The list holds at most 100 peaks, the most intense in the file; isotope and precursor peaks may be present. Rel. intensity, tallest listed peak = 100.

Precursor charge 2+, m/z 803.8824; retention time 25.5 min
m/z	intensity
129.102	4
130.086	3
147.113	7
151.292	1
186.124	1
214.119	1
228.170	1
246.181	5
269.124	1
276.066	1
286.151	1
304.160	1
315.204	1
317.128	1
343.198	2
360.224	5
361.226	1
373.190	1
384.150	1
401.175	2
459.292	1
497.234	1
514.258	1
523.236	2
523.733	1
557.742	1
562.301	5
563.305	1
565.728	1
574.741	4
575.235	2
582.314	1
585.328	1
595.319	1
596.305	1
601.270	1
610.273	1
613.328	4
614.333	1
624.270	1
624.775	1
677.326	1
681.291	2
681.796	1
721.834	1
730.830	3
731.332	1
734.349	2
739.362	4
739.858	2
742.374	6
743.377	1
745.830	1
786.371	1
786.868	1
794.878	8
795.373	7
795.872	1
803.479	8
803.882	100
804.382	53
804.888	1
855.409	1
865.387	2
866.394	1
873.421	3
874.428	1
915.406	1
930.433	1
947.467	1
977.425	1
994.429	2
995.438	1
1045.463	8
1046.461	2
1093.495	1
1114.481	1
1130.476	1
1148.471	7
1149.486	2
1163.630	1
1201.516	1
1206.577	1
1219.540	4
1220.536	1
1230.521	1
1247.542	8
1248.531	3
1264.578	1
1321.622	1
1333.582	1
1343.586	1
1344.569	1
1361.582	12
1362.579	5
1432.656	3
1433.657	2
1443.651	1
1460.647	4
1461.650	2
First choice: ERDLVEMGDCVNVK [99%]
PTMs: none; Chemical formula: C65H111N19O24S2; Calculated monoisotopic mass: 1605.7491 Da; Precursor error: +0.7 ppm; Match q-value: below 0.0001; Species: Akkermansia muciniphila; Precursor neutral mass: 1605.750 Da; Stretches of unproven order: none
Fragment annotation: 803.88: parent++, 804.38: parent++ M+1, 1361.58: b12, 794.88: parent-H2O++, 1247.54: b11, 1045.46: b9, 1148.47: b10, 795.37: parent-H2O++ M+1, 147.11: y1, 742.37: b6, 246.18: y2, 1362.58: b12 M+1, 562.30: y5, 360.22: y3, 613.33: b5, 129.10: y1-H2O, 1219.54: a11, 1460.65: b13, 739.36: y13++, 574.74: b10++, 1432.66: a13, 130.09: y1-NH3, 873.42: b7, 730.83: b13++, 1461.65: b13 M+1, 343.20: y3-NH3, 523.24: b9++, 1046.46: b9 M+1, 994.43: y9, 1433.66: a13 M+1, 865.39: y8, 734.35: y7, 401.18: b3, 739.86: y13++ M+1, 681.29: b12++, 214.12: internal VN, 731.33: b13++ M+1, 1220.54: a11 M+1, 624.27: b11++, 795.87: parent-H2O++ M+2, 459.29: y4, 930.43: b8, 1333.58: a12, 804.89: parent++ M+2, 186.12: internal VN-CO, 317.13: internal CVN, 514.26: b4, 743.38: b6 M+1, 1093.50: y10, 1321.62: y12, 1344.57: b12-NH3, 1343.59: b12-H2O, 286.15: b2, 874.43: b7 M+1, 1130.48: b10-H2O, 1206.58: y11, 565.73: b10-H2O++, 995.44: y9 M+1, 228.17: y2-H2O, 373.19: a3, 614.33: b5 M+1, 624.78: b11++ M+1, 384.15: b3-NH3, 595.32: b5-H2O, 269.12: b2-NH3, 721.83: b13-H2O++, 276.07: internal GDC, 866.39: y8 M+1, 596.31: b5-NH3, 1230.52: b11-NH3, 361.23: y3 M+1, 563.31: y5 M+1, 855.41: b7-H2O, 677.33: y6, 681.80: b12++ M+1, 523.73: b9++ M+1, 497.23: b4-NH3

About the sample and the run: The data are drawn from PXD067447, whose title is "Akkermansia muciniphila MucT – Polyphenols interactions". The sample originates from Akkermansia muciniphila ATCC BAA-835. Conditions of this sample: strain: MucT (ATCC BAA-835); material: cells; medium: basal medium; treatment: vehicle control; time: 21 h. Protein digestion was performed with trypsin. Note that the data were acquired on Orbitrap Exploris 480 with HCD fragmentation.